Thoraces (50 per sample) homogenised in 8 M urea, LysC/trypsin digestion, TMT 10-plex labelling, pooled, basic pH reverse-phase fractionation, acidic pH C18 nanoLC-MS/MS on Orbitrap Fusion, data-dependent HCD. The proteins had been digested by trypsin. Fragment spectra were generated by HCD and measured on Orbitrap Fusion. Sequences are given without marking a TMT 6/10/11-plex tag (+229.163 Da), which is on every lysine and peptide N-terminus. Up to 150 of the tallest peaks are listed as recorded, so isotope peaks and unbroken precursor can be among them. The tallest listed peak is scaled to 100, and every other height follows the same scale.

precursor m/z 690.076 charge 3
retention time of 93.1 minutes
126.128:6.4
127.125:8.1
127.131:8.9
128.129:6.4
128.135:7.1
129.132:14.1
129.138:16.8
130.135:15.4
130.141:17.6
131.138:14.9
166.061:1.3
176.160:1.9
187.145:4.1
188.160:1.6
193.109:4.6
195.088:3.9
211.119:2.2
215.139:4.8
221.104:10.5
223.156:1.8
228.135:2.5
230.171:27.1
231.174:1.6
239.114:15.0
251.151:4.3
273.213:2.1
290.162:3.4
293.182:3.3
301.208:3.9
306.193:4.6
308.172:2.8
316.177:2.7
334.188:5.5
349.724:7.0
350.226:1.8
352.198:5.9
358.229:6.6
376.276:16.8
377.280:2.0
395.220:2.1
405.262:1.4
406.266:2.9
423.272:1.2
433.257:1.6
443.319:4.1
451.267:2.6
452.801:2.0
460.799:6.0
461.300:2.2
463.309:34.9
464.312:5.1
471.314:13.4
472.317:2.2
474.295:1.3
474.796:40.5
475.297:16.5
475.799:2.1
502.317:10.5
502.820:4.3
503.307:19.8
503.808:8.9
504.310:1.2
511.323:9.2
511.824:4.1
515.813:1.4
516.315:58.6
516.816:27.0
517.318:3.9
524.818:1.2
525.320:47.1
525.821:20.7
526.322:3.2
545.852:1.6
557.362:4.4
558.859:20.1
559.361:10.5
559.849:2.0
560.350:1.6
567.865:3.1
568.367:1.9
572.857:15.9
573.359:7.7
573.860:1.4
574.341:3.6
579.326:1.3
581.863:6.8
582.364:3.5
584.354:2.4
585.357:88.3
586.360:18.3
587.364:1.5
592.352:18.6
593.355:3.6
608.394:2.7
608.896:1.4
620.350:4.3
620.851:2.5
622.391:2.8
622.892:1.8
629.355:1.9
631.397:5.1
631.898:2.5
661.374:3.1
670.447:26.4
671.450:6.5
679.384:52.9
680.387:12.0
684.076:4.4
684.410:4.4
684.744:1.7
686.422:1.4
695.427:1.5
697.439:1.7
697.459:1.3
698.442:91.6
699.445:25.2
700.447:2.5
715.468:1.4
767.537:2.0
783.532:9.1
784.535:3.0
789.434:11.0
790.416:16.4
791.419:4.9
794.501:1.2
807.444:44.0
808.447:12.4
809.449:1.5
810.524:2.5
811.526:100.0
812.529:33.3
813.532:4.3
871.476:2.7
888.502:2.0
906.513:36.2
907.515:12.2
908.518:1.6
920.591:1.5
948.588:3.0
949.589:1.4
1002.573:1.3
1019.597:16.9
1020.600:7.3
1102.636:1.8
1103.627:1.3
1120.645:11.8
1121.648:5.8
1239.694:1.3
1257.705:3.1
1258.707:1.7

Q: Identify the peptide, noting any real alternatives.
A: AGINILHTLVQSESK
How sure: 0.99

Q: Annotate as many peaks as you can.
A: 376.28 is y1; 463.31 is y2; 592.35 is y3; 679.38 is y4; 807.44 is y5; 906.51 is y6; 1019.60 is y7; 1120.65 is y8; 1257.71 is y9; 629.36 is y9++; 301.21 is b1; 358.23 is b2; 471.31 is b3; 585.36 is b4; 698.44 is b5; 811.53 is b6; 948.59 is b7; 474.80 is b7++; 525.32 is b8++; 581.86 is b9++; 631.40 is b10++; 695.43 is b11++; 223.16 is y2-H2O++; 574.34 is y3-H2O; 661.37 is y4-H2O; 789.43 is y5-H2O; 790.42 is y5-NH3; 395.22 is y5-H2O++; 888.50 is y6-H2O; 1002.57 is y7-NH3; 1102.64 is y8-H2O; 1239.69 is y9-H2O; 620.35 is y9-H2O++; 794.50 is b6-NH3; 516.32 is b8-H2O++; 572.86 is b9-H2O++; 622.39 is b10-H2O++; 686.42 is b11-H2O++; 273.21 is a1; 443.32 is a3; 557.36 is a4; 670.45 is a5; 783.53 is a6; 920.59 is a7; 684.08 is precursor-H2O+++; 187.15 is internal TL-CO; 211.12 is internal HT-CO; 215.14 is internal TL; 221.10 is internal HT-H2O; 228.14 is internal IN; 239.11 is internal HT; 251.15 is internal LH; 334.19 is internal LHT-H2O; 352.20 is internal LHT; 451.27 is internal HTLV; 230.17 is intact tag; 126.13 is tag reporter; 127.13 is tag reporter; 127.13 is tag reporter; 128.13 is tag reporter; 128.14 is tag reporter; 129.13 is tag reporter; 129.14 is tag reporter; 130.14 is tag reporter; 130.14 is tag reporter; 131.14 is tag reporter; 231.17 is intact tag iso1; 377.28 is y1 iso1; 464.31 is y2 iso1; 472.32 is b3 iso1; 475.30 is b7++ iso1; 475.80 is b7++ iso2; 516.82 is b8-H2O++ iso1; 517.32 is b8-H2O++ iso2; 525.82 is b8++ iso1; 526.32 is b8++ iso2; 573.36 is b9-H2O++ iso1; 573.86 is b9-H2O++ iso2; 582.36 is b9++ iso1; 586.36 is b4 iso1; 587.36 is b4 iso2; 593.36 is y3 iso1; 620.85 is y9-H2O++ iso1; 622.89 is b10-H2O++ iso1; 631.90 is b10++ iso1; 671.45 is a5 iso1; 680.39 is y4 iso1; 684.41 is precursor-H2O+++ iso1; 684.74 is precursor-H2O+++ iso2; 699.45 is b5 iso1; 700.45 is b5 iso2; 784.54 is a6 iso1; 791.42 is y5-NH3 iso1; 808.45 is y5 iso1; 809.45 is y5 iso2; 812.53 is b6 iso1; 813.53 is b6 iso2; 907.52 is y6 iso1; 908.52 is y6 iso2; 949.59 is b7 iso1; 1020.60 is y7 iso1; 1121.65 is y8 iso1; 1258.71 is y9 iso1